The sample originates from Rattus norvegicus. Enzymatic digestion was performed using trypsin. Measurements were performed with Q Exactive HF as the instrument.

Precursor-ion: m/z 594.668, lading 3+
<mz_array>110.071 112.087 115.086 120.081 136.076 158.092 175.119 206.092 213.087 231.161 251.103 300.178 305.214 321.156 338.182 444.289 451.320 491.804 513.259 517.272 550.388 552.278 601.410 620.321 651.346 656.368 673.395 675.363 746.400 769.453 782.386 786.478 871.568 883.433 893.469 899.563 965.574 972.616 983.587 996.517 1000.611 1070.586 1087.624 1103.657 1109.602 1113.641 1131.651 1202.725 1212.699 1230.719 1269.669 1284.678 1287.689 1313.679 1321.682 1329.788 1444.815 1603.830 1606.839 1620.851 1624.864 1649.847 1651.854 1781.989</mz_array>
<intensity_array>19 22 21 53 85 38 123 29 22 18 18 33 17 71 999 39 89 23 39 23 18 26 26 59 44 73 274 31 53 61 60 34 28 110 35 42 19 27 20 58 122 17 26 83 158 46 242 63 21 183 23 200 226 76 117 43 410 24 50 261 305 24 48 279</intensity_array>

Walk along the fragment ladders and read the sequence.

The precursor, m/z 594.668 with charge state 3+, has neutral mass 1780.982 Da.

Series: y; read from: C-terminus; start: water plus a proton (19.018):
y1 175.119: +156.101 = R
y2 338.182: +163.063 = Y
y4 552.278: +214.096 = a gap that fits D + V (order open)
y5 651.346: +99.068 = V
y6 782.386: +131.040 = M
y7 883.433: +101.047 = T
y8 996.517: +113.084 = L/I
y9 1109.602: +113.085 = L/I
y11 1321.682: +212.080 = a gap that fits D + P (order open)
Whole peptide (MH+) minus the last y ion: 460.31 = R with the terminal +304.21

b-ion ladder, read starting at the N-terminus, from a single proton (1.007):
b 673.395: +672.388 = a gap, not read here
b 786.478: +113.083 = L/I
b 899.563: +113.085 = L/I
b 1000.611: +101.048 = T
b 1131.651: +131.040 = M
b 1230.719: +99.068 = V
b 1329.788: +99.069 = V
b 1444.815: +115.027 = D
From the end of the b ladder to the whole peptide (MH+, less water): 319.16 = a gap that fits R + Y (order open)

That gives (tmtpro)-R(212.080 Da)LLTMVVDYR; these steps do not settle the rest. I and L are not distinguished.

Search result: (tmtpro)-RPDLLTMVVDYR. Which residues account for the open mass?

The gap of 212.080 is PD, calculated 212.080.
Its calculated mass is 1780.983 Da, and the precursor gives 1780.982.

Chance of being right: 0.99
Labelled peaks: 112.09 = imm(R-NH3), 136.08 = imm(Y), 158.09 = y1-NH3, 175.12 = y1, 213.09 = int. PD, 231.16 = b1++, 305.21 = cleaved tag, 321.16 = y2-NH3, 338.18 = y2, 491.80 = b6-H2O++, 552.28 = y4, 651.35 = y5, 656.37 = b3-NH3, 673.40 = b3, 769.45 = b4-NH3, 782.39 = y6, 786.48 = b4, 871.57 = a5, 883.43 = y7, 899.56 = b5, 972.62 = a6, 983.59 = b6-NH3, 996.52 = y8, 1000.61 = b6, 1103.66 = a7, 1109.60 = y9, 1113.64 = b7-H2O, 1131.65 = b7, 1202.73 = a8, 1212.70 = b8-H2O, 1230.72 = b8, 1321.68 = y11, 1329.79 = b9, 1444.82 = b10, 1781.99 = parent